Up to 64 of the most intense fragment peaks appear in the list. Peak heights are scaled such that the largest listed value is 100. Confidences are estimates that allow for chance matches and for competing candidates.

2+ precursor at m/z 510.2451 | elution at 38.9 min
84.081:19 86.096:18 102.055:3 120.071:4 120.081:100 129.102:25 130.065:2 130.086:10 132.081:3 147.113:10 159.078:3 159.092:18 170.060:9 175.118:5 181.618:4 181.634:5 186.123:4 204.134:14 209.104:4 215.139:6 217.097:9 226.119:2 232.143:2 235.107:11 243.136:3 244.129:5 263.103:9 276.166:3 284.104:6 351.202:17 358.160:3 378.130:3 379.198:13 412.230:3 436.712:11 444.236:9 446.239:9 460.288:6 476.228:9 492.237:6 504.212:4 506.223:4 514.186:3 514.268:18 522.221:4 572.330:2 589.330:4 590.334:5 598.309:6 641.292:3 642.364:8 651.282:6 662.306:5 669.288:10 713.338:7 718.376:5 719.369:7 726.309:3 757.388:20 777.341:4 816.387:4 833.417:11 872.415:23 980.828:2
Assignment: FDDKYFGK [0.99]
Modifications: none
Theoretical neutral mass: 1018.4760 Da
Explained intensity: 61%
Cleavages seen: 7 of 7
Order taken from the database: none
Peak labels: 147.113: y1, 204.134: y2, 351.202: y3, 514.268: y4, 642.364: y5, 757.388: y6, 379.198: y6++, 872.415: y7, 436.712: y7++, 263.103: b2, 378.130: b3, 506.223: b4, 669.288: b5, 129.102: y1-H2O, 130.086: y1-NH3, 186.123: y2-H2O, 651.282: b5-H2O, 235.107: a2, 641.292: a5, 244.129: int. DK, 522.221: int. DDKY, 84.081: immonium K-NH3, 120.081: immonium F

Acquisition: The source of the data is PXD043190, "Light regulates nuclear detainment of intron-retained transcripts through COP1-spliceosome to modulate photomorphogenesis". Sampled organism(s): Arabidopsis thaliana. Recorded for this sample: genotype: DCS1 overexpression (YFP tag); treatment: immunoprecipitation bait DCS1 (YFP tag). Proteins were proteolysed with trypsin. Data were collected with HCD fragmentation on Orbitrap Fusion.